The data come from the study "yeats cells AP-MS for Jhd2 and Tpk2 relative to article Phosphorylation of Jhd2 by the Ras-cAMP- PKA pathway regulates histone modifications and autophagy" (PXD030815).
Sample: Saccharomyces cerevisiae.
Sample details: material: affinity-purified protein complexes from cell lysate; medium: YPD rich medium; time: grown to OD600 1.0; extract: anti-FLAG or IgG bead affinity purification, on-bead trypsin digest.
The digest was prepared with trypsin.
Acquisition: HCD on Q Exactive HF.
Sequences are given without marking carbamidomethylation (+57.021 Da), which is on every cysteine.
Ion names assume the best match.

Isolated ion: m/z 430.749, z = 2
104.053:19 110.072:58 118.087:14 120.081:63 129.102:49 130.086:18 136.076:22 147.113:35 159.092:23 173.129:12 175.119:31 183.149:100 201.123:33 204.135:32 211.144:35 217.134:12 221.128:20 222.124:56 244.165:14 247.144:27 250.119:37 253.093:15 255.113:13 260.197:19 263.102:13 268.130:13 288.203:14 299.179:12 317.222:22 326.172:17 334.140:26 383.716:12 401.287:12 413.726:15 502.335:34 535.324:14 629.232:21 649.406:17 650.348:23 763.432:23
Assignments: 120.08 (immonium F); 129.10 (y1-H2O); 130.09 (y1-NH3); 147.11 (y1); 183.15 (a2); 204.14 (y2); 211.14 (b2); 317.22 (y3); 326.17 (b3); 334.14 (internal DFA); 535.32 (y5); 650.35 (y6); 763.43 (y7)
Proposed peptide: PLDFALGK, 99%
Modified residues: none; Theoretical neutral mass: 859.4804 Da; Intensity explained: 44%; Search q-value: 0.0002; Observed mass: 859.483 Da; Peptide ends: one end was not made by the enzyme; Residues the ladder does not order: F4-A5